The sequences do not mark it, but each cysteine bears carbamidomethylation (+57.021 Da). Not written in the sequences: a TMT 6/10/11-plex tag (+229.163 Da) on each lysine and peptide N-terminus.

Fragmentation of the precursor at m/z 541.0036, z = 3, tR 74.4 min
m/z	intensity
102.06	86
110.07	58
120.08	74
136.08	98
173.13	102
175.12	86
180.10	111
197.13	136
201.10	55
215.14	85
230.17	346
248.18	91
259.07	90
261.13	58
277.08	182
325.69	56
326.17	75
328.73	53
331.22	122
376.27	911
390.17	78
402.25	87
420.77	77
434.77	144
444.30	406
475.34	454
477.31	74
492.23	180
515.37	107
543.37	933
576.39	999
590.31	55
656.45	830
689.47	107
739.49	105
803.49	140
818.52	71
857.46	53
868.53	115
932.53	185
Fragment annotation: 102.06: immonium E | 197.13: int IT-H2O | 215.14: int IT | 230.17: intact tag | 259.07: int M(ox)E-H2O | 261.13: int LM(ox) | 277.08: int M(ox)E | 331.22: b1 | 376.27: y1 | 390.17: int LM(ox)E | 444.30: b2 | 475.34: y2 | 515.37: a3 | 543.37: b3 | 576.39: y3 | 656.45: b4 | 689.47: y4 | 739.49: b5-CH4SO | 803.49: b5 | 818.52: y5 | 868.53: b6-CH4SO | 932.53: b6
Shortlist:
1. TLVLM(ox)EITVK [99%]
Elemental formula: C68[13C]8H135N13[15N]2O20S; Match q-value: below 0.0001; Species: Mus musculus; Measured neutral mass: 1619.989 Da; Order not shown by the fragments: none

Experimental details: Species of origin: Mus musculus. Experimental condition: material: CD4+ T cell blasts; extract: streptavidin affinity purification; mixed: p110δ-AviTag vs control pull-down, unstimulated vs TCR-stimulated. Protein cleavage by trypsin. Instrument = Q Exactive Plus; fragmentation = HCD.